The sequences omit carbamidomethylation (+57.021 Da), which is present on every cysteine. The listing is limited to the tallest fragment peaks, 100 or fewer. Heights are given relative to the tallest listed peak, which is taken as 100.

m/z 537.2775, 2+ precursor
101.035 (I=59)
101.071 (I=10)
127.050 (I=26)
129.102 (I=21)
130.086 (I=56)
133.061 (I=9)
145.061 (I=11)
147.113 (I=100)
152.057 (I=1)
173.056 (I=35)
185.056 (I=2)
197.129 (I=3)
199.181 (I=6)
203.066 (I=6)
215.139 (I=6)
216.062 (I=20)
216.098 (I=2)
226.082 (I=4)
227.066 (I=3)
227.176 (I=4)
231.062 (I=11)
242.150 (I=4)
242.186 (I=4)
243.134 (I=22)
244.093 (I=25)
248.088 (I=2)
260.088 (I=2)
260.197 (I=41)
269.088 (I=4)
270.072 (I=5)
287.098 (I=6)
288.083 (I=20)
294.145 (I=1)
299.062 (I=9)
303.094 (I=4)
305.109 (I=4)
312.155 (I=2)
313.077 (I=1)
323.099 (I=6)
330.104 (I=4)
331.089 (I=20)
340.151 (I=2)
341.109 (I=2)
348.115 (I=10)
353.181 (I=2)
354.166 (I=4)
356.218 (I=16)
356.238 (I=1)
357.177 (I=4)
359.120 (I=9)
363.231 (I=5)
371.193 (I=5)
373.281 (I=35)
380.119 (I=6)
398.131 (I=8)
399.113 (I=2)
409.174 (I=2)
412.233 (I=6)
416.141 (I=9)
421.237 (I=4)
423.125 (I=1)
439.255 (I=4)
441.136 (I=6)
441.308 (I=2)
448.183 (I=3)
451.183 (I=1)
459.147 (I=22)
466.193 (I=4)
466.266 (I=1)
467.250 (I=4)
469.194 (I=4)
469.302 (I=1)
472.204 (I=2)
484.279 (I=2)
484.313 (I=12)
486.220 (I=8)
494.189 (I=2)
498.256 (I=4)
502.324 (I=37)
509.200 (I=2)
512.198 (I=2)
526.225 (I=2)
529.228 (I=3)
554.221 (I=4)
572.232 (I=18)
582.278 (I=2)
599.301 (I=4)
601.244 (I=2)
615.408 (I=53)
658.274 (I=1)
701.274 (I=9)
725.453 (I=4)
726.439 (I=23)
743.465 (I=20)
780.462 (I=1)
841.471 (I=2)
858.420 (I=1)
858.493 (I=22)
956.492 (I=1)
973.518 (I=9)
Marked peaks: 101.035 -> b1; 101.071 -> Q immonium; 129.102 -> y1-H2O; 130.086 -> y1-NH3; 147.113 -> y1; 199.181 -> internal-LI-CO; 203.066 -> internal-DD-CO; 215.139 -> internal-LE-CO; 216.062 -> b2; 216.098 -> internal-DQ-CO; 227.176 -> internal-LI; 231.062 -> internal-DD; 242.150 -> internal-QL; 242.186 -> y2-H2O; 243.134 -> internal-LE; 244.093 -> internal-DQ; 260.197 -> y2; 303.094 -> a3; 313.077 -> b3-H2O; 331.089 -> b3; 353.181 -> internal-QLE-H2O; 356.218 -> internal-LEL; 357.177 -> internal-DQL; 359.120 -> internal-DDQ; 363.231 -> y6-H2O^2; 371.193 -> internal-QLE; 373.281 -> y3; 421.237 -> y7-NH3^2; 441.136 -> b4-H2O; 459.147 -> b4; 469.302 -> internal-LELI; 472.204 -> internal-DDQL; 484.279 -> internal-QLEL; 484.313 -> y4-H2O; 486.220 -> internal-DQLE; 502.324 -> y4; 554.221 -> b5-H2O; 572.232 -> b5; 615.408 -> y5; 701.274 -> b6; 725.453 -> y6-H2O; 726.439 -> y6-NH3; 743.465 -> y6; 841.471 -> y7-NH3; 858.493 -> y7; 956.492 -> y8-NH3; 973.518 -> y8
Assignment: (carb)-GDDQLELIK [99%]
Mods: carbamylation on the N-terminus; Elemental formula: C45H76N12O18; Calculated monoisotopic mass: 1072.5401 Da; Mass error: +0.4 ppm; Explained intensity: 74%; Observed mass: 1072.540 Da

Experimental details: Material from Homo sapiens was analysed. Metastatic castration resistant prostate cancer tissues obtained at rapid autopsy were profiled by phosphoproteomics and integrated with mutational and transcriptomic data to infer activated kinases and signaling networks per patient. Patient pathway profiles were compared with prostate cancer cell lines such as 22Rv1. Tissue lysis, tryptic digestion, phosphopeptide enrichment, LC-MS/MS on a Q Exactive. The sample: method: Q Exactive. Fragmentation by HCD.